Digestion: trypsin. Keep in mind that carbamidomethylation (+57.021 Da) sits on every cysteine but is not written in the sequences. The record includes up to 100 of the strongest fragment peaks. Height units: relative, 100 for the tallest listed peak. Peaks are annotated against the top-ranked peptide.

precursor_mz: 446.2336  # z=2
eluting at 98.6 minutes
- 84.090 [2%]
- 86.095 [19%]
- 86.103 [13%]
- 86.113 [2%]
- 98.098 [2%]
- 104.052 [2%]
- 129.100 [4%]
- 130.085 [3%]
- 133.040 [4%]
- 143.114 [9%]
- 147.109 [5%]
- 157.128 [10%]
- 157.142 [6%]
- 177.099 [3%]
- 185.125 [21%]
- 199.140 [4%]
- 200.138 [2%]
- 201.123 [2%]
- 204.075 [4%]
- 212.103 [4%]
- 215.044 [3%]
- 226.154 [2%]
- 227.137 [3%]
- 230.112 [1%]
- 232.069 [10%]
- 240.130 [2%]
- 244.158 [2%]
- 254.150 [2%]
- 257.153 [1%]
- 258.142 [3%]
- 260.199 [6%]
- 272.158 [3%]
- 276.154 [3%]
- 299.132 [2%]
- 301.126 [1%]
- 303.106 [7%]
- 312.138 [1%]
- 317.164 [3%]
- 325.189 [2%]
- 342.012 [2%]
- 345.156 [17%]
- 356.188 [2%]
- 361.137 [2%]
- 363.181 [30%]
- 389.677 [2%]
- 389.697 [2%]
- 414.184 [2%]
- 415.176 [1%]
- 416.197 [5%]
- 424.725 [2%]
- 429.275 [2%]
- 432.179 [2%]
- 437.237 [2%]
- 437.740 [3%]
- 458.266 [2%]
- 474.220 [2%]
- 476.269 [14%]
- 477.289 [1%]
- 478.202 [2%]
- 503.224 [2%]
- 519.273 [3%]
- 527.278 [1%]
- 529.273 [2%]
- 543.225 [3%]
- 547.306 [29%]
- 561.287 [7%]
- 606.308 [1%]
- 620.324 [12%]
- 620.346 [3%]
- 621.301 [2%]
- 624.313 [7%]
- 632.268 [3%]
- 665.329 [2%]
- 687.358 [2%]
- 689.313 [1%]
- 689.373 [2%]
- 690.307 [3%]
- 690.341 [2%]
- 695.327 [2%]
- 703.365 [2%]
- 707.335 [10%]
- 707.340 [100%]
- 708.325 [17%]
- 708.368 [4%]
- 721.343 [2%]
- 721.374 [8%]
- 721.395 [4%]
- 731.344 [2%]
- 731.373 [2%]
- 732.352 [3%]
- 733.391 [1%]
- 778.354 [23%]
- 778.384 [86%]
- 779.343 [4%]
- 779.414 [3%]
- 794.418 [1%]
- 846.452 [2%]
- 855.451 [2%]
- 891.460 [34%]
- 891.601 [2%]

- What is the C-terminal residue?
  That is lysine (K).

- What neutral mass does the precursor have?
  A neutral mass of 890.453 Da follows from (m/z − 1.00728) × 2.

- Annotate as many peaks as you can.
  y2 +EK = 276.154 | y3 +S = 363.181 | y4 +I = 476.269 | y5 +A = 547.306 | y6 +C = 707.340 | y7 +A = 778.384 | y7++ = 389.697 | b2 +IA = 185.125 | b3 +C = 345.156 | b4 +A = 416.197 | b5 +I = 529.273 | y1-H2O = 129.100 | y1-NH3 = 130.085 | y2-H2O = 258.142 | y4-H2O = 458.266 | y6-NH3 = 690.307 | a3 = 317.164 | p = 891.460 | internal IS = 201.123 | internal AIS-H2O = 254.150 | internal AIS = 272.158 | L/I immonium = 86.095

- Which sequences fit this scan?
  {"IACAISEK": "almost certain"}